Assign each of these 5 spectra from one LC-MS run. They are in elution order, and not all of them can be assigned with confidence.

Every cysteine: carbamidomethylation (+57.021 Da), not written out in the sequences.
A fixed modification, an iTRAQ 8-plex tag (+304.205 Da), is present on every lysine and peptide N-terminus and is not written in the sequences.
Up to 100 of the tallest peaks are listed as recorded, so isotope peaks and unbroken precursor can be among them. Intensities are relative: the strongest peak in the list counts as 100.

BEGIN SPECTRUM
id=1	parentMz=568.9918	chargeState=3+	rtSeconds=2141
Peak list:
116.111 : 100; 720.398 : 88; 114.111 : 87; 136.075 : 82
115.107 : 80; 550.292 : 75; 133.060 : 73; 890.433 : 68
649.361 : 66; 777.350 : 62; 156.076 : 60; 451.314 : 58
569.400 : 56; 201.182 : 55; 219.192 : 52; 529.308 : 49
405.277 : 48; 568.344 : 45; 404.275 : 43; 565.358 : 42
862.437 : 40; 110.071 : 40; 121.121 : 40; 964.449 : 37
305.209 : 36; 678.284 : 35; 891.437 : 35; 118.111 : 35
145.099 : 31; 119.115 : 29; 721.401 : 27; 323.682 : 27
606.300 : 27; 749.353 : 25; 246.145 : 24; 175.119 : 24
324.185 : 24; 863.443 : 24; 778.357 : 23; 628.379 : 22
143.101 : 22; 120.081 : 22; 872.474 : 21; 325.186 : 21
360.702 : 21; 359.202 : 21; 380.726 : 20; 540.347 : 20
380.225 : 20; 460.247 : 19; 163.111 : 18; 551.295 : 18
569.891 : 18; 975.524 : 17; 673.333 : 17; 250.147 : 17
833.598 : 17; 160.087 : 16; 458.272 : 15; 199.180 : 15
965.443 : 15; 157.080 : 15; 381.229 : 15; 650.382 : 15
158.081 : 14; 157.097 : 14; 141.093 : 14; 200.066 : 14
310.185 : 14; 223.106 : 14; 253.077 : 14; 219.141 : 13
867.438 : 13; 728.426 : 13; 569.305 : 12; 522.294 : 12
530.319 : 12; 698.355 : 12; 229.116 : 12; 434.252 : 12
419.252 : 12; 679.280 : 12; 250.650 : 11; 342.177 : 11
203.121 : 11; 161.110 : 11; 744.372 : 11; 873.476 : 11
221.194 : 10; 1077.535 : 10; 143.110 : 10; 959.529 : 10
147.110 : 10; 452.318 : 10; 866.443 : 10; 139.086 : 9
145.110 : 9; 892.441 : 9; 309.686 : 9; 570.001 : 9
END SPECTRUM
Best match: GGMVALGSYNK (99%)
Modifications: only the fixed ones
Precursor mass error: +2.7 ppm
Specificity: one end was not made by the enzyme
Identified fragments: y1 at 451.314, y2 at 565.358, y3 at 728.426, y5 at 872.474, b2 at 419.252, b3 at 550.292, b4 at 649.361, b5 at 720.398, b8-H2O at 959.529, a3 at 522.294, imm. Y at 136.075, tag ion at 305.209, reporter at 114.111, reporter at 115.107, reporter at 116.111, reporter at 118.111, reporter at 119.115, reporter at 121.121, y1 M+1 at 452.318, b3 M+1 at 551.295, b5 M+1 at 721.401, y5 M+1 at 873.476

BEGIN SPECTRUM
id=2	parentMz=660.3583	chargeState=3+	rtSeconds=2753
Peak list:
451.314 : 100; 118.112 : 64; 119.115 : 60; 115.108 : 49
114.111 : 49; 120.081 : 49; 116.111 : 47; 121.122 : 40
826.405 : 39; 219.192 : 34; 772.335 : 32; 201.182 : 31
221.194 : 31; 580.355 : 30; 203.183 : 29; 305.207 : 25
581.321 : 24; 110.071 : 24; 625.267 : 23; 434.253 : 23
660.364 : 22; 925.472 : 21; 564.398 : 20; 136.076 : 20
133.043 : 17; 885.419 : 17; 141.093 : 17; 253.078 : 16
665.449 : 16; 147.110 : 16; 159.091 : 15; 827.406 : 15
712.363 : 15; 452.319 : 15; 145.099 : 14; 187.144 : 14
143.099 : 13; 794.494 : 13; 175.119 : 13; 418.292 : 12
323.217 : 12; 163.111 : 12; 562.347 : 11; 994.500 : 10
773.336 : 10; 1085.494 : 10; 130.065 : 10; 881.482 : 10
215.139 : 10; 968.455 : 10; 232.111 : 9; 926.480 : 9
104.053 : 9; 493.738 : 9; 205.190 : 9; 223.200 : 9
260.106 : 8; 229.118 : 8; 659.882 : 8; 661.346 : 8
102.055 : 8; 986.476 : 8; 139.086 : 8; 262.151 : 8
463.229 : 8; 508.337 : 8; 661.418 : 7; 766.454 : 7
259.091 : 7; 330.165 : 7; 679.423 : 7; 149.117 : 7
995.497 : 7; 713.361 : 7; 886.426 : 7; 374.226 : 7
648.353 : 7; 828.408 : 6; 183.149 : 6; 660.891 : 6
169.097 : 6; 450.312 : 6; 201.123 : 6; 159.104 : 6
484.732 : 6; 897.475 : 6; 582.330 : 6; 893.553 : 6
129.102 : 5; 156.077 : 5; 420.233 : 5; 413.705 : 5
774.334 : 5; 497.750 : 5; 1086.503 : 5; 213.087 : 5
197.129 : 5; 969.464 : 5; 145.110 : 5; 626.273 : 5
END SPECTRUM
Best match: EFMNVCVETLK at M+1 (99%)
Modifications: only the fixed ones
Identified fragments: y1 at 451.314, y2 at 564.398, y3 at 665.449, y4 at 794.494, y5 at 893.553, b1 at 434.253, b2 at 581.321, b3 at 712.363, b4 at 826.405, b5 at 925.472, b6 at 1085.494, a5 at 897.475, VET internal at 330.165, imm. E at 102.055, imm. M at 104.053, imm. C(cam) at 133.043, reporter at 114.111, reporter at 115.108, reporter at 116.111, reporter at 118.112, reporter at 119.115, reporter at 121.122, y1 M+1 at 452.319, b2 M+1 at 582.330, b3 M+1 at 713.361, b4 M+1 at 827.406, b4 M+2 at 828.408, b5 M+1 at 926.480, b6 M+1 at 1086.503

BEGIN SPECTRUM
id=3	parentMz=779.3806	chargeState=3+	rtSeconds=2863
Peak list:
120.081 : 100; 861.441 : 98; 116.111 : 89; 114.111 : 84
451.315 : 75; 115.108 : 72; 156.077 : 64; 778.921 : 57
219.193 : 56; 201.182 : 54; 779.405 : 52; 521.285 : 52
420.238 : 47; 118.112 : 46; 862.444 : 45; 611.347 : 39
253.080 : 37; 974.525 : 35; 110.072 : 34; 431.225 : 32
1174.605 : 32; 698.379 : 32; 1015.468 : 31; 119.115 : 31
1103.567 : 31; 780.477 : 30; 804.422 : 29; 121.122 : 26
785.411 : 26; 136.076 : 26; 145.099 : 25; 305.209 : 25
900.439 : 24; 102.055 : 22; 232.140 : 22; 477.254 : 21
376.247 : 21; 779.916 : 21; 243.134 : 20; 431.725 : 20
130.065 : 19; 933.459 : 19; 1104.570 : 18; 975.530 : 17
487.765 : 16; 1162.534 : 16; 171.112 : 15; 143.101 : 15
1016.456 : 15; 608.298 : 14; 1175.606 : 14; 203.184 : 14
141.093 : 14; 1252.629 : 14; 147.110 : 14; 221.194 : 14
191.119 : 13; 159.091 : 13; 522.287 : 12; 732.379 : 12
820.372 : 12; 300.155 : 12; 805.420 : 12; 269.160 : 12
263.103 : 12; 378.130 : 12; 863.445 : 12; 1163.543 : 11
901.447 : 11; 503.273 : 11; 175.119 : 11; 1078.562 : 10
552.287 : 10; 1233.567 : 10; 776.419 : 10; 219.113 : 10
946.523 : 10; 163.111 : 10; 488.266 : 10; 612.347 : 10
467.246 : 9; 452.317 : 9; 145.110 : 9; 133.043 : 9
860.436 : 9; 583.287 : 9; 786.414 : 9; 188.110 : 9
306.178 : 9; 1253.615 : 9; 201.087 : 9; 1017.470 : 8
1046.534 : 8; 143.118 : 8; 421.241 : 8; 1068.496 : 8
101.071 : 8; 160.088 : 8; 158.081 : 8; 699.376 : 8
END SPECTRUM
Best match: DTPWGLEAFDDSSCK (75%)
Identified fragments: y1 at 451.315, y2 at 611.347, y2++ at 306.178, y3 at 698.379, y4 at 785.411, y5 at 900.439, y6 at 1015.468, y7 at 1162.534, y8 at 1233.567, b1 at 420.238, b2 at 521.285, b4 at 804.422, b5 at 861.441, b6 at 974.525, b7 at 1103.567, b8 at 1174.605, b2-H2O at 503.273, a4 at 776.419, a6 at 946.523, GLE internal at 300.155, FDD internal at 378.130, PWGLE internal at 583.287, imm. E at 102.055, imm. C(cam) at 133.043, imm. W at 159.091, reporter at 114.111, reporter at 115.108, reporter at 116.111, reporter at 118.112, reporter at 119.115, reporter at 121.122, b1 M+1 at 421.241, y1 M+1 at 452.317, b2 M+1 at 522.287, y2 M+1 at 612.347, y4 M+1 at 786.414, b4 M+1 at 805.420, b5 M+1 at 862.444, b5 M+2 at 863.445, y5 M+1 at 901.447, b6 M+1 at 975.530, b7 M+1 at 1104.570, y7 M+1 at 1163.543, b8 M+1 at 1175.606

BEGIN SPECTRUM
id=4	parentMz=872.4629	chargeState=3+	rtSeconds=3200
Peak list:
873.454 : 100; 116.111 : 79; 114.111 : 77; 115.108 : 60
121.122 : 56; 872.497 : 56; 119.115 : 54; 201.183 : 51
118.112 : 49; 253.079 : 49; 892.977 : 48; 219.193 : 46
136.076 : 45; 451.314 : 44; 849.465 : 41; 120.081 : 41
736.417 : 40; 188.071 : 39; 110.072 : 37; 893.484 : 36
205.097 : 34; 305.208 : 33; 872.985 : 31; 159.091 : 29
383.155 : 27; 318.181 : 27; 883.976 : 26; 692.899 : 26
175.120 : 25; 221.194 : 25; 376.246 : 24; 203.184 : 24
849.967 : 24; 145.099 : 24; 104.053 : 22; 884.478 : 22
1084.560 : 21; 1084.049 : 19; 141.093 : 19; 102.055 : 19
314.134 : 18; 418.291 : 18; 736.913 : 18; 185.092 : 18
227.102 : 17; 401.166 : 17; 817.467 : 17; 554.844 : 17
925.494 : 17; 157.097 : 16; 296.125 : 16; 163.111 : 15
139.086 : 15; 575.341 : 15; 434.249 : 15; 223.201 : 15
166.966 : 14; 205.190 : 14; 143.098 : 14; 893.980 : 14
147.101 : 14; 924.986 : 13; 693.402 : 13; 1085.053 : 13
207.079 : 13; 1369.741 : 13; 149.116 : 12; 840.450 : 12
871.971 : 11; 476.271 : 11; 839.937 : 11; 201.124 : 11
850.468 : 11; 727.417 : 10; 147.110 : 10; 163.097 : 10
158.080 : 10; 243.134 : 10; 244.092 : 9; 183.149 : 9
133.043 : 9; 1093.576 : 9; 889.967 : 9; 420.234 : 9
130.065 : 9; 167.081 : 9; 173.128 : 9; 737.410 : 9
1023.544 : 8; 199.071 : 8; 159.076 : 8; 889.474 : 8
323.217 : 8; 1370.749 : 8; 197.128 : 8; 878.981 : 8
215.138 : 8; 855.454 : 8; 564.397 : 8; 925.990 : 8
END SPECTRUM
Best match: EKLEFESPESPSESLLW (99%)
Modifications: only the fixed ones
Precursor mass error: +1.6 ppm
Specificity: one end was not made by the enzyme
Identified fragments: y1 at 205.097, y2 at 318.181, b1 at 434.249, b4++ at 554.844, b6++ at 692.899, b7++ at 736.417, b9++ at 849.465, b10++ at 892.977, b7-H2O++ at 727.417, b9-H2O++ at 840.450, b10-H2O++ at 883.976, b14-H2O++ at 1084.049, ESP-H2O internal at 296.125, ESP internal at 314.134, SPES internal at 401.166, imm. E at 102.055, imm. W at 159.091, reporter at 114.111, reporter at 115.108, reporter at 116.111, reporter at 118.112, reporter at 119.115, reporter at 121.122, b6++ M+1 at 693.402, b7++ M+1 at 736.913, b7++ M+2 at 737.410, b9++ M+1 at 849.967, b9++ M+2 at 850.468, b10-H2O++ M+1 at 884.478, b10++ M+1 at 893.484, b10++ M+2 at 893.980, b14-H2O++ M+1 at 1084.560, b14-H2O++ M+2 at 1085.053

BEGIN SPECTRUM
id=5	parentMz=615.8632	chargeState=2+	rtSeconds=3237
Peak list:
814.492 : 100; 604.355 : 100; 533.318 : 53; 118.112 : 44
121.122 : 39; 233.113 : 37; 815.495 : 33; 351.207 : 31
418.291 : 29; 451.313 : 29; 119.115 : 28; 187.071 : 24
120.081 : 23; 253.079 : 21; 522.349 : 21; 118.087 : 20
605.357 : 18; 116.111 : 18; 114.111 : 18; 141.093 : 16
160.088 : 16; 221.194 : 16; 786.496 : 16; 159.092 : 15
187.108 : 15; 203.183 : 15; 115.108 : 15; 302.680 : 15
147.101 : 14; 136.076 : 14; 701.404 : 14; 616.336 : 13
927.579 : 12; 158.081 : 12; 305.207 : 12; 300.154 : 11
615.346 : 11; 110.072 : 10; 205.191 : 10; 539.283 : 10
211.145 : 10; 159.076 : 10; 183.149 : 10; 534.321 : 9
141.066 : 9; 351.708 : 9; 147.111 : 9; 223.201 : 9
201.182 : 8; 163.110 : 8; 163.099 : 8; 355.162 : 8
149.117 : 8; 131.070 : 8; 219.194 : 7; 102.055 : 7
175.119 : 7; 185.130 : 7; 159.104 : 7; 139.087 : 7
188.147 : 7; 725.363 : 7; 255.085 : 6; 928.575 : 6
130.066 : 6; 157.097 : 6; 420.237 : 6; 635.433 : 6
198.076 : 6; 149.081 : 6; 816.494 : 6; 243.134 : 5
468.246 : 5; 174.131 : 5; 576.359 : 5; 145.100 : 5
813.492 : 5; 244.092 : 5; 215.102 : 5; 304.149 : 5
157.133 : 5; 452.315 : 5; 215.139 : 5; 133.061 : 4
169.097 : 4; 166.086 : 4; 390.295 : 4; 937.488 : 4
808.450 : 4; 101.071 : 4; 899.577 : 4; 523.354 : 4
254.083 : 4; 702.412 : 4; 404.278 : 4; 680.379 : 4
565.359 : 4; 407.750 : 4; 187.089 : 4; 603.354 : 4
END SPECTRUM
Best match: IDAPLIADV (99%)
Modifications: only the fixed ones
Precursor mass error: -4.5 ppm
Specificity: one end was not made by the enzyme
Identified fragments: y2 at 233.113, y3 at 304.149, b1 at 418.291, b2 at 533.318, b3 at 604.355, b4 at 701.404, b5 at 814.492, b6 at 927.579, y2-H2O at 215.102, a1 at 390.295, a3 at 576.359, a5 at 786.496, a6 at 899.577, IAD internal at 300.154, reporter at 114.111, reporter at 115.108, reporter at 116.111, reporter at 118.112, reporter at 119.115, reporter at 121.122, b2 M+1 at 534.321, b3 M+1 at 605.357, b4 M+1 at 702.412, b5 M+1 at 815.495, b5 M+2 at 816.494, b6 M+1 at 928.575

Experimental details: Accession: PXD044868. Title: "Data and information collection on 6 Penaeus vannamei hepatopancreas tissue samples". Sample from Penaeus vannamei. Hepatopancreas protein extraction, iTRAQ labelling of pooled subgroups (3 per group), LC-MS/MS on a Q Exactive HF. Sample details: material: hepatopancreas; treatment: white spot syndrome virus infection; time: 12 h post infection. Digestion enzyme: trypsin. Note that the instrument was Q Exactive HF.